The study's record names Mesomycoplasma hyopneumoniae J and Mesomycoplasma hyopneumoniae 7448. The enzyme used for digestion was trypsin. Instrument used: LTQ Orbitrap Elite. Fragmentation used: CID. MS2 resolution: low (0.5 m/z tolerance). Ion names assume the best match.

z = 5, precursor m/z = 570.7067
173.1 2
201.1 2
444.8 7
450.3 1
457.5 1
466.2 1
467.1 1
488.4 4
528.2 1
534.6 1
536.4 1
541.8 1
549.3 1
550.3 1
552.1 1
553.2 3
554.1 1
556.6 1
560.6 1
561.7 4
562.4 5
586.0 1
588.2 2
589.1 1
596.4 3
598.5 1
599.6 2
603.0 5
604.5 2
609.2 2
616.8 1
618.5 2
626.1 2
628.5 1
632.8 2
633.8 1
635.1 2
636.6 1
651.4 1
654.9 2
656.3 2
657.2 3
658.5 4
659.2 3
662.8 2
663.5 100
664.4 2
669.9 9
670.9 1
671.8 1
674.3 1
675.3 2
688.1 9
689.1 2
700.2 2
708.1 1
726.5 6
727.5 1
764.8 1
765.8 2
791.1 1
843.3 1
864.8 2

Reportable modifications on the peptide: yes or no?
Modifications to report: none.

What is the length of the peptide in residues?
24 residues in total.

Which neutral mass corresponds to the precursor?
By the relation M = (m/z − 1.00728) × 5, M is 2848.497 Da.

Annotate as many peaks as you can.
- y7 2+, 444.8
- y8 2+, 488.4
- y11 2+, 669.9
- b12 2+, 700.2
- y12 2+, 726.5
- b15 2+, 864.8

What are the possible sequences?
{"TVLEIPKKYQVVISEFSPEDDKER": 0.99}

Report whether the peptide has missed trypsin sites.
Count: 3. Location: after K7, K8 and K22.

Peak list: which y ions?
y7, y8, y11 and y12.

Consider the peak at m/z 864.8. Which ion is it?
For m/z 864.8, the assignment is b15 2+: the first 15 residues (TVLEIPKKYQVVISE), charge 2+.